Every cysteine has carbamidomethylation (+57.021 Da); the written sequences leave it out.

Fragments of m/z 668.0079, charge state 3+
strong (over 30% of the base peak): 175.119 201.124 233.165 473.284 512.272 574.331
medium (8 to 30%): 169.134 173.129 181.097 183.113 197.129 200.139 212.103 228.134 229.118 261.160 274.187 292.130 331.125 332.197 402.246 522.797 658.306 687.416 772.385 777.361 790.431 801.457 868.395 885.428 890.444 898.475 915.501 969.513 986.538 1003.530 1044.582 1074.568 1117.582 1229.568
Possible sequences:
- DLTDNVNLMANNLTAQVR, 99%
Monoisotopic mass: 2000.9949 Da
Precursor error: +3.5 ppm
Bond coverage: 12 of 17
Protein's organism: Myxococcus xanthus
Measured neutral mass: 2001.002 Da
Residues the ladder does not order: D1-L2, T3-V6, N7-L8
Assignments: 574.331 y_5 | 201.124 a_2 | 473.284 y_4 | 175.119 y_1 | 687.416 y_6 | 986.538 y_9 | 229.118 b_2 | 915.501 y_8 | 801.457 y_7 | 969.513 y_9-NH3 | 1117.582 y_10 | 885.428 b_8 | 658.306 b_6 | 402.246 y_3 | 898.475 y_8-NH3 | 228.134 int. NL | 200.139 int. NL-CO | 331.125 int. TDN | 274.187 y_2

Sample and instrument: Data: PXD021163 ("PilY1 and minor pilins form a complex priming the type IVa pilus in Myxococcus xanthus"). Taxonomy: Myxococcus xanthus DK 1622. Conditions of this sample: strain: DK1622 derivative. For digestion, trypsin was used. Note that the instrument was Q Exactive.